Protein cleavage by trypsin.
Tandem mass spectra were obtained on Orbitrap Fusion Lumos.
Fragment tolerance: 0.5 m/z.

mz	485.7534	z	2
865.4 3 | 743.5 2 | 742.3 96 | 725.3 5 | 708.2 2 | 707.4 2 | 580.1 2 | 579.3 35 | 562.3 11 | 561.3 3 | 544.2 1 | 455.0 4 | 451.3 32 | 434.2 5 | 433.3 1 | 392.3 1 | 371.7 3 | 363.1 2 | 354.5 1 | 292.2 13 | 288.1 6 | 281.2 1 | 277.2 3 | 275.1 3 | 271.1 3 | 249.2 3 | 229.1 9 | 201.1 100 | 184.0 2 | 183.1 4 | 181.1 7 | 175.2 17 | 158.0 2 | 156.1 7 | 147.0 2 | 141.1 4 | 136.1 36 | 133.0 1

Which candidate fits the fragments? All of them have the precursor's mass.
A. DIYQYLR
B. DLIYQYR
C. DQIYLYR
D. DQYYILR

A

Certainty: 98%
Annotated peaks:
| m/z | ion |
|---|---|
| 175.2 | y1 |
| 288.1 | y2 |
| 451.3 | y3 |
| 579.3 | y4 |
| 742.3 | y5 |
| 371.7 | y5++ |
| 229.1 | b2 |
| 271.1 | y2-NH3 |
| 434.2 | y3-NH3 |
| 561.3 | y4-H2O |
| 562.3 | y4-NH3 |
| 725.3 | y5-NH3 |
| 201.1 | a2 |
| 136.1 | Imm-Y |
| 580.1 | y4 13C |